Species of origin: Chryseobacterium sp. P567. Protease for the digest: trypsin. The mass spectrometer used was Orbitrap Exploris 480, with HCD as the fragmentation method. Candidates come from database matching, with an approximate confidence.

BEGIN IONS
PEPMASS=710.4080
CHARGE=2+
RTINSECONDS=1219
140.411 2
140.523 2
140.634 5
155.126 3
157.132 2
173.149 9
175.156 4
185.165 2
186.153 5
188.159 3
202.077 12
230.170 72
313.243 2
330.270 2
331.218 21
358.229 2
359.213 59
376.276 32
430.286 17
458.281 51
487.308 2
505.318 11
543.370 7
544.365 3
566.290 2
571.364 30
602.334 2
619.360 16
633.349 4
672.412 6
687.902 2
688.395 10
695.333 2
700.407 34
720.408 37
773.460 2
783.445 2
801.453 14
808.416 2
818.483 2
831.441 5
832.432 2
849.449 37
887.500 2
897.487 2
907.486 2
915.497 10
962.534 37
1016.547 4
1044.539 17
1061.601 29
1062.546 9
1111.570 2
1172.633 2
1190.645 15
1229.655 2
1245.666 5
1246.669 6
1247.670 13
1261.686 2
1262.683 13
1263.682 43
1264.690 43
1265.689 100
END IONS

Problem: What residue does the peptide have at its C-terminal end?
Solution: Lysine, K.

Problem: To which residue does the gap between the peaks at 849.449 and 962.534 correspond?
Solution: Taking the difference yields 113.085, in agreement with leucine or isoleucine (L/I), residue mass 113.084.

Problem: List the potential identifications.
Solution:
  [+229.1629]-EVIETNEK[+229.1629] (0.99)

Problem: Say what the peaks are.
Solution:
230.170 → tag ion
331.218 → a1
359.213 → b1
376.276 → y1
430.286 → a2
458.281 → b2
487.308 → y2-H2O
505.318 → y2
543.370 → a3
571.364 → b3
602.334 → y3-NH3
619.360 → y3
672.412 → a4
700.407 → b4
720.408 → y4
773.460 → a5
783.445 → b5-H2O
801.453 → b5
831.441 → y5-H2O
849.449 → y5
887.500 → a6
897.487 → b6-H2O
915.497 → b6
962.534 → y6
1016.547 → a7
1044.539 → b7
1061.601 → y7

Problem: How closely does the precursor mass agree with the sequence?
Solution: Calculation gives m/z 710.4084, hence an error of -0.6 ppm.